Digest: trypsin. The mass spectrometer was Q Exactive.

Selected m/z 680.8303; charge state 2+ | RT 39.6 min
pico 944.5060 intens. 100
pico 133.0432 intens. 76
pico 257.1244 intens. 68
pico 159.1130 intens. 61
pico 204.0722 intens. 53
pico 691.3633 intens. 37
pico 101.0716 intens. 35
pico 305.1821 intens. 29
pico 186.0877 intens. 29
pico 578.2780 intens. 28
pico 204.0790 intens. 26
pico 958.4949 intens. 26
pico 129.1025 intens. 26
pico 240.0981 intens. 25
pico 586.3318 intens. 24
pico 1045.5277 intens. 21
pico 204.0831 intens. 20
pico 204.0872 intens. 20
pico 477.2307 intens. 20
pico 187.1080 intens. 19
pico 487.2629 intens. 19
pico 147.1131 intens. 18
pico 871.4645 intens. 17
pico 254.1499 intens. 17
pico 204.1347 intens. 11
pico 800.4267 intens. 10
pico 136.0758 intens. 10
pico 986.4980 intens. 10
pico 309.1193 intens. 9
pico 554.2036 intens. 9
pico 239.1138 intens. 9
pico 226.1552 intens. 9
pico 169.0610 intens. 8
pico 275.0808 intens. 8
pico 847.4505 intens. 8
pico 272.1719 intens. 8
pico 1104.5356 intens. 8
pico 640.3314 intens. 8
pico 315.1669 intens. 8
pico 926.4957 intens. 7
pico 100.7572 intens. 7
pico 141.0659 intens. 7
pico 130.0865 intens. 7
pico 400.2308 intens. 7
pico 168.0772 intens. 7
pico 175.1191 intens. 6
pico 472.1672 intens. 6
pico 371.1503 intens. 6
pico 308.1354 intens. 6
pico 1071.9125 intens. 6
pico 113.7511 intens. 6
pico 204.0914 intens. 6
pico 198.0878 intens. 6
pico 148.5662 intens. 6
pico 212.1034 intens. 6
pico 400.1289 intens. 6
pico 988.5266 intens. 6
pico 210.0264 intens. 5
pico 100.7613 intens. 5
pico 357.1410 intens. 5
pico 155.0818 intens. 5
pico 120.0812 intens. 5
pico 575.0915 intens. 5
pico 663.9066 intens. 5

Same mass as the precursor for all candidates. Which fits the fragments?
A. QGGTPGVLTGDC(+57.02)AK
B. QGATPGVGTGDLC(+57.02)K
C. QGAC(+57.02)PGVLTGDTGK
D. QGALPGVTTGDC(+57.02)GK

Candidate C. Matched b and y ion counts: 2 for A, 4 for B, 11 for C and 5 for D.

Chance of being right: 99%
Ion assignments: 944.5060 y10, 133.0432 imm. C(cam), 257.1244 b3, 691.3633 y7, 101.0716 a1, 305.1821 y3, 186.0877 b2, 578.2780 y6, 129.1025 y1-H2O, 240.0981 b3-NH3, 477.2307 y5, 187.1080 y2-NH3, 147.1131 y1, 254.1499 int. PGV, 204.1347 y2, 554.2036 b6-NH3, 239.1138 b3-H2O, 169.0610 b2-NH3, 847.4505 y9, 1104.5356 y11, 926.4957 y10-H2O, 130.0865 y1-NH3, 168.0772 b2-H2O, 400.1289 b4-NH3, 155.0818 int. PG